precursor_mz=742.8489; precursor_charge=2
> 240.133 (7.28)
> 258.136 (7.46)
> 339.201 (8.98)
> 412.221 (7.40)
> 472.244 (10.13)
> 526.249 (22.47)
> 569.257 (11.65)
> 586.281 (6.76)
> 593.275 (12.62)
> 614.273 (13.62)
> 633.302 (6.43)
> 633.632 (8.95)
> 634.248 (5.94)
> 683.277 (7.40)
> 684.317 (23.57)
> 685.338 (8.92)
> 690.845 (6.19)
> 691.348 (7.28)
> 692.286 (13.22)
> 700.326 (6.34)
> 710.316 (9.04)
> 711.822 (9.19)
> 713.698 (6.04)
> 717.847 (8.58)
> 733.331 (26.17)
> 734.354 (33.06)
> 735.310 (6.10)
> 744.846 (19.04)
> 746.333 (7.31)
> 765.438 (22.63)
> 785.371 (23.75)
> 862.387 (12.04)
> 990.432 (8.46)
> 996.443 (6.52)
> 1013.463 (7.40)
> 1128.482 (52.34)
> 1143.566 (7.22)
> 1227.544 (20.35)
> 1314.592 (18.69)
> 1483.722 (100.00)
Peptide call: (+57.02)-LSVDNNTSATDYK
ID confidence: 85%
Other possibilities: something else (prob. 15%)
PTMs: carbamidomethylation on the N-terminus; Formula: C61H97N17O26; Error: +2.8 ppm; Intensity explained: 40%; Backbone bonds with an ion: 8 of 12; Protein match: Supervillin (Svil, Q8K4L3); Residues: 856-868; Protein's organism: Mus musculus; Precursor neutral mass: 1483.683 Da; Stretches of unproven order: S8-A9, T10-K13
Peaks accounted for:
* 1128.482 = y10
* 785.371 = y7
* 684.317 = y6
* 526.249 = y4
* 1227.544 = y11
* 1314.592 = y12
* 614.273 = y11(2+)
* 569.257 = b5-NH3
* 472.244 = b4
* 339.201 = b3-H2O
* 1013.463 = y9
* 240.133 = b2-H2O
* 586.281 = b5
* 996.443 = y9-NH3
* 700.326 = b6

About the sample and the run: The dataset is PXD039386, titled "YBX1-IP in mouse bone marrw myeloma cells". Origin (species): Mus musculus. Conditions of this sample: material: bone marrow myeloma cells; treatment: immunoprecipitation with anti-YBX1 antibody; extract: YBX1 immunoprecipitate, in-gel trypsin digest. Digestion of the proteins employed trypsin. MS2 spectra: CID, acquired on Q Exactive HF.